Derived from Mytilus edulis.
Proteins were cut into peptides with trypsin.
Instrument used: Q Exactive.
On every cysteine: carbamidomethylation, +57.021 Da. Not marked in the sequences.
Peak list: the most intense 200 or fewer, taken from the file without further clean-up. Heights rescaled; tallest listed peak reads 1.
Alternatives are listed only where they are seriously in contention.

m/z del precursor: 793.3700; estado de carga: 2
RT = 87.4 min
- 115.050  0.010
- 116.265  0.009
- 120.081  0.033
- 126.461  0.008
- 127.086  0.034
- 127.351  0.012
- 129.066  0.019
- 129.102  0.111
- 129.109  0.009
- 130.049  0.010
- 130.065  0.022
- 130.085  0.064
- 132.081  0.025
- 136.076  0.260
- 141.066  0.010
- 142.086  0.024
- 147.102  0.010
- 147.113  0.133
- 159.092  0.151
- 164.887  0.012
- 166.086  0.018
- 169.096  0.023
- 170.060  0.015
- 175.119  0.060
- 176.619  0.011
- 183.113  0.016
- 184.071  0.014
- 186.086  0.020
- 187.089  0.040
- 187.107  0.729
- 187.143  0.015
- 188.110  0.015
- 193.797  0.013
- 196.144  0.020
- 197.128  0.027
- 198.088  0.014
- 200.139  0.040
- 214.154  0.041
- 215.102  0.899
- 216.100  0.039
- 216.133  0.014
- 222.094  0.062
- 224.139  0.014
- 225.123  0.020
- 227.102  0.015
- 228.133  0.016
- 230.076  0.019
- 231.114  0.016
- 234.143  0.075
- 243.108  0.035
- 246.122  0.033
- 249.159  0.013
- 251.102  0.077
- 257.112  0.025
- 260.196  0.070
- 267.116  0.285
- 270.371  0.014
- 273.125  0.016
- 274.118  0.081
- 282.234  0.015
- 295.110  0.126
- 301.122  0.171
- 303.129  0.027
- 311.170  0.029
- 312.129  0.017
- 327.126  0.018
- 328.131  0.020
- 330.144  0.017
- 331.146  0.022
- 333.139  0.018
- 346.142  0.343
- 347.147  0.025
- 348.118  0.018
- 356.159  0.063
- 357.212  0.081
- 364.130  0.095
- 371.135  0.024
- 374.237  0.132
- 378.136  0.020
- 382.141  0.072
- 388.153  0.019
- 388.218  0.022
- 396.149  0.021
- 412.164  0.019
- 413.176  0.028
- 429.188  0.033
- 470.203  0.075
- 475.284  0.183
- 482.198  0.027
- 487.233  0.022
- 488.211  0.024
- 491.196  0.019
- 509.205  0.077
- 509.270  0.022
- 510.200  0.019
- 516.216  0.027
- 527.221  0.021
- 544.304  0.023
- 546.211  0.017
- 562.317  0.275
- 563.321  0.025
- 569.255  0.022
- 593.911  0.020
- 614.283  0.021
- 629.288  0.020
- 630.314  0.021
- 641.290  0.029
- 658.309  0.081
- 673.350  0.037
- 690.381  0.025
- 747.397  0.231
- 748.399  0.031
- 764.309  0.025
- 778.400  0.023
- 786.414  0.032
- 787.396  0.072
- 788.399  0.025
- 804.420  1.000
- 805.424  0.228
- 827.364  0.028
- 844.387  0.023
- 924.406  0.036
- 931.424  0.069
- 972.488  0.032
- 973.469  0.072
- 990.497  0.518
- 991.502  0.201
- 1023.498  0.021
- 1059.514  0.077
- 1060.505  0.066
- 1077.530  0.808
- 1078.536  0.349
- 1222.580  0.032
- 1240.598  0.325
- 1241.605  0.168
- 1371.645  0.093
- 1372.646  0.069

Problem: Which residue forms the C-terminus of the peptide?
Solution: K = lysine.

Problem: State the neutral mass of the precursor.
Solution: From (m/z − 1.00728) × 2 we get 1584.725 Da.

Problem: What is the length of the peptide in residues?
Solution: 14 amino acid residues.

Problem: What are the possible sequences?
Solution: DVMYSWGGQSTNIK
Reliability: 99%

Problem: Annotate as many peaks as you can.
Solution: 115.050 int. GG, 129.102 y(1)-H2O, 130.085 y(1)-NH3, 136.076 immonium Y, 147.113 y(1), 159.092 immonium W, 186.086 int. GQ, 187.107 a(2), 188.110 a(2) 13C, 198.088 int. QS-H2O, 200.139 int. NI-CO, 215.102 b(2), 216.100 int. QS, 228.133 int. NI, 231.114 int. VM, 243.108 int. GGQ, 246.122 int. SW-CO, 251.102 int. YS, 260.196 y(2), 267.116 int. MY-CO, 274.118 int. SW, 295.110 int. MY, 303.129 int. STN, 328.131 b(3)-H2O, 346.142 b(3), 347.147 b(3) 13C, 357.212 y(3)-NH3, 364.130 int. MYS-H2O, 374.237 y(3), 382.141 int. MYS, 429.188 int. WGGQ, 475.284 y(4), 491.196 b(4)-H2O, 509.205 b(4), 544.304 y(5)-H2O, 562.317 y(5), 563.321 y(5) 13C, 673.350 y(6)-NH3, 690.381 y(6), 747.397 y(7), 748.399 y(7) 13C, 764.309 b(6)-H2O, 786.414 y(8)-H2O, 787.396 y(8)-NH3, 788.399 y(8)-NH3 13C, 804.420 y(8), 805.424 y(8) 13C, 972.488 y(9)-H2O, 973.469 y(9)-NH3, 990.497 y(9), 991.502 y(9) 13C, 1059.514 y(10)-H2O, 1060.505 y(10)-NH3, 1077.530 y(10), 1078.536 y(10) 13C, 1222.580 y(11)-H2O, 1240.598 y(11), 1241.605 y(11) 13C

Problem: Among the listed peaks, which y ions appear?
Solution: y1, y2, y3, y4, y5, y6, y7, y8, y9, y10 and y11.

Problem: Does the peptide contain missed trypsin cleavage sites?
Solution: No missed sites.

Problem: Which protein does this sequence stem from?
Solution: NCAM (MEDL_9544, A0A8S3QLI7), residues 409 to 422.